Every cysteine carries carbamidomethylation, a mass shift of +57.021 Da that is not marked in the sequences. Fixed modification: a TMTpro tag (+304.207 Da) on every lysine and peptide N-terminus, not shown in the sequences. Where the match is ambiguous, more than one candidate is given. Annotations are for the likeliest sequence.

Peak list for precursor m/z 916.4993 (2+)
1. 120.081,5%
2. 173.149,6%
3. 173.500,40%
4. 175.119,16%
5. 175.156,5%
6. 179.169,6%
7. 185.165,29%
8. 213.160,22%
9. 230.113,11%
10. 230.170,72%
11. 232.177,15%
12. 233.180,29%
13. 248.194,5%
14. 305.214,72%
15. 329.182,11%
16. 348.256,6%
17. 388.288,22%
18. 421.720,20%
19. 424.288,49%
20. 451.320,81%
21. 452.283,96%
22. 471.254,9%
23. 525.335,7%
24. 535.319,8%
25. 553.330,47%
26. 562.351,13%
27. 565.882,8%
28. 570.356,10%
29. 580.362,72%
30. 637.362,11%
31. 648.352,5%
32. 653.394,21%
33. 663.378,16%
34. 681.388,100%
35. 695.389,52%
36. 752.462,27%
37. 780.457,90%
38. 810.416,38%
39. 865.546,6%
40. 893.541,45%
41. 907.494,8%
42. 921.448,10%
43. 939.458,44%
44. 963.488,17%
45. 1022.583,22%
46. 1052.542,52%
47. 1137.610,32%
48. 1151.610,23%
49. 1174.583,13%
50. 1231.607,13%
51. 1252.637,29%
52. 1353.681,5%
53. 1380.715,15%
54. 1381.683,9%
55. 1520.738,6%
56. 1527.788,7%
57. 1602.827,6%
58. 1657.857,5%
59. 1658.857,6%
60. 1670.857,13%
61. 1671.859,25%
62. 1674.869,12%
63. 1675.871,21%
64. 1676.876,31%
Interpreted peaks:
* 120.081 = immonium F
* 185.165 = int(VL-CO)
* 213.160 = int(VL)
* 230.113 = int(TQ)
* 305.214 = tag ion
* 329.182 = int(TQV)
* 424.288 = a1
* 451.320 = y1
* 452.283 = b1
* 525.335 = a2
* 535.319 = b2-H2O
* 553.330 = b2
* 562.351 = y2-H2O
* 580.362 = y2
* 653.394 = a3
* 663.378 = b3-H2O
* 681.388 = b3
* 695.389 = y3
* 752.462 = a4
* 780.457 = b4
* 810.416 = y4
* 865.546 = a5
* 893.541 = b5
* 907.494 = p-H2O(2+)
* 921.448 = y5-H2O
* 939.458 = y5
* 1022.583 = b6
* 1052.542 = y6
* 1137.610 = b7
* 1151.610 = y7
* 1252.637 = b8
* 1353.681 = a9
* 1380.715 = y9
* 1381.683 = b9
Candidate peptides:
1) FTQVLEDDEK	almost certain
PTMs: only the fixed ones
Error: -1.1 ppm
Share of listed intensity explained: 72%
Bond coverage: 9 of 9
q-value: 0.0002
Measured neutral mass: 1830.984 Da

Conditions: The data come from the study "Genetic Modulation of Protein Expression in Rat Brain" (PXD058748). Organism: Rattus norvegicus. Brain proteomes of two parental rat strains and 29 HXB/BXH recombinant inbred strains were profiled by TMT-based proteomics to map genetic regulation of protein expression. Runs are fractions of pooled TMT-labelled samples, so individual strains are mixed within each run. Sample details: material: whole brain. Proteins were cut into peptides with trypsin. Fragmentation by HCD; spectra measured on Orbitrap Fusion.